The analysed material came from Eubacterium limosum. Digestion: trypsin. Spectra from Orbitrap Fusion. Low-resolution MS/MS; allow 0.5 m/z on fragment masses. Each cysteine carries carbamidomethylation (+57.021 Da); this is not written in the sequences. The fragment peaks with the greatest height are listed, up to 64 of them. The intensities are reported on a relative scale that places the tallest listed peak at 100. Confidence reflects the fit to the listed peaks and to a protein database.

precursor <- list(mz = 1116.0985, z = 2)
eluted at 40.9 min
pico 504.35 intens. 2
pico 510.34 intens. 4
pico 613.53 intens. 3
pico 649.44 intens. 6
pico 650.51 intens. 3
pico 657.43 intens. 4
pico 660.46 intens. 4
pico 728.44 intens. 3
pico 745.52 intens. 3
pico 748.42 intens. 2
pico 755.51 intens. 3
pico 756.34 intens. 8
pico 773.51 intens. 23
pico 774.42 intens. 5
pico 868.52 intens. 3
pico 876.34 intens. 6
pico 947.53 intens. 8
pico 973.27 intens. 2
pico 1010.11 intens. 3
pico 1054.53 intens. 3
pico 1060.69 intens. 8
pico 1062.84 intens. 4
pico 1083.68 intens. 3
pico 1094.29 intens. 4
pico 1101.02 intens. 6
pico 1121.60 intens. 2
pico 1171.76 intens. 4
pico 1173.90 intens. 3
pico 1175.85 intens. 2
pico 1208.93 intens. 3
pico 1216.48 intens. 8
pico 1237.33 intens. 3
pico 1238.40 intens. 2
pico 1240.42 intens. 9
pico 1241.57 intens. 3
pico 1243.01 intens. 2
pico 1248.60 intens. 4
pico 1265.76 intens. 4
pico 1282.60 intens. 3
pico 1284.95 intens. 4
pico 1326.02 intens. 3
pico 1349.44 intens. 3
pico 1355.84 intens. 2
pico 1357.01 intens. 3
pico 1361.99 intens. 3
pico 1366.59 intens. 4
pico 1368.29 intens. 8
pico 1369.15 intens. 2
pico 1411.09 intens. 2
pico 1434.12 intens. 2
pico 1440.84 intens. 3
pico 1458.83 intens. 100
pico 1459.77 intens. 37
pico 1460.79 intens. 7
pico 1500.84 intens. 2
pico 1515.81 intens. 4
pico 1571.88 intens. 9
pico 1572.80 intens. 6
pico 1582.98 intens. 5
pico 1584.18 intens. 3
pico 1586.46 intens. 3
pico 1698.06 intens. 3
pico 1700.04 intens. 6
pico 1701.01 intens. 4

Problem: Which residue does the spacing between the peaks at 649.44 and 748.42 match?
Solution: The spacing comes out at 98.98. That corresponds to valine (V), residue mass 99.07.

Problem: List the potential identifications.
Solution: GIDFVQIPTSLLAQVDSSVGGK 99%

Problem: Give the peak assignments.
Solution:
a5+: 504.35
y7+: 649.44
y7+ isotope: 650.51
b6+: 660.46
a7+: 745.52
y8+: 748.42
b7-H2O+: 755.51
b7+: 773.51
b7+ isotope: 774.42
y10+: 947.53
y11+: 1060.69
b11+: 1171.76
b12+: 1284.95
b13+: 1355.84
y15-H2O+: 1440.84
y15+: 1458.83
y15+ isotope: 1459.77
y16+: 1571.88
y16+ isotope: 1572.80
b15+: 1582.98
b15+ isotope: 1584.18
b16+: 1698.06
y17+: 1700.04
y17+ isotope: 1701.01

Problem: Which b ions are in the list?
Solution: b6, b7, b11, b12, b13, b15 and b16.